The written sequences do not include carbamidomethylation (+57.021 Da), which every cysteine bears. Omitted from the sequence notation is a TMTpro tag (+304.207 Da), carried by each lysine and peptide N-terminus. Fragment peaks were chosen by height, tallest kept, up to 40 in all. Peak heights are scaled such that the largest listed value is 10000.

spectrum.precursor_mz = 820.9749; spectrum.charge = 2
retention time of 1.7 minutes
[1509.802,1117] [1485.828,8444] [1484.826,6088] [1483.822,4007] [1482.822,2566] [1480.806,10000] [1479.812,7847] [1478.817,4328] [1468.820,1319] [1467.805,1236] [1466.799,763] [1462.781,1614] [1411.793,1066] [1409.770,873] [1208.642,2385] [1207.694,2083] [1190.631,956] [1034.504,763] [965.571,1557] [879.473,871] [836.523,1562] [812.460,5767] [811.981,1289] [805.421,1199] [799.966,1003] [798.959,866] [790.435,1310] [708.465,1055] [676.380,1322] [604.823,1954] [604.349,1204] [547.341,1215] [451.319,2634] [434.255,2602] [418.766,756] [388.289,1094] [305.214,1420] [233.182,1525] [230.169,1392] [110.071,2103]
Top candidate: ELEEQTRK (confidence 99%)
Modified residues: only the fixed ones | Calculated mass: 1639.9390 Da | Precursor error: -2.3 ppm | Explained intensity: 27% | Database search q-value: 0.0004 | Protein match: Radixin (RDX, P35241) | Protein positions: 364-371 | Stretches of unproven order: T6-R7
Assignments:
- whole tag, 305.214
- y4(2+), 418.766
- b1, 434.255
- y1, 451.319
- b2, 547.341
- y7(2+), 604.349
- b3, 676.380
- y3, 708.465
- b4, 805.421
- precursor-NH3(2+), 812.460
- y4, 836.523
- y5, 965.571
- b7, 1190.631
- y7, 1207.694

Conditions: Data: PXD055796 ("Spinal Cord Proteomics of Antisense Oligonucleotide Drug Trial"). The sample is from Homo sapiens. Proteins were digested with trypsin. Instrument = Orbitrap Astral; fragmentation = HCD.